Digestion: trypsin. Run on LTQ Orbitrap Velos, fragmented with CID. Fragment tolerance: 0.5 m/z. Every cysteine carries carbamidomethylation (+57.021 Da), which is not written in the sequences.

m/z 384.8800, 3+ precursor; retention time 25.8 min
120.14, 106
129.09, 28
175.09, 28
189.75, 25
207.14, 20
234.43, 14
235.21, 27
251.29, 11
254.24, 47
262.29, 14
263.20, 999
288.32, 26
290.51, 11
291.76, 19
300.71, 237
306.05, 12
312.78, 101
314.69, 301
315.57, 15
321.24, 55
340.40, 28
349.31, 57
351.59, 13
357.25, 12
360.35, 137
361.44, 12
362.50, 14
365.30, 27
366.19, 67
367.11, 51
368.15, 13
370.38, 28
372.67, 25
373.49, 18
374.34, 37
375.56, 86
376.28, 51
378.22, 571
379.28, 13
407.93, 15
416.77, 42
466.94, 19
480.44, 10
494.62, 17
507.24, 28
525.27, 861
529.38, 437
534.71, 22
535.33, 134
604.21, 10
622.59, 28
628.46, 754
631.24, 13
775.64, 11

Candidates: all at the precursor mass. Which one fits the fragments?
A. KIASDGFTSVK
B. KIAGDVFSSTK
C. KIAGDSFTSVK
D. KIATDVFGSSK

Pick D, KIATDVFGSSK.

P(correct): 99%
What each peak is: y3+ (321.24), y4+ (378.22), y4++ (189.75), y5+ (525.27), y5++ (263.20), y6++ (312.78), y7++ (370.38), b5+ (529.38), b6+ (628.46), b6++ (314.69), b8++ (416.77), y1-H2O+ (129.09), y4-H2O+ (360.35), y5-H2O++ (254.24), imm F (120.14), y4-H2O+ iso1 (361.44), y4+ iso1 (379.28)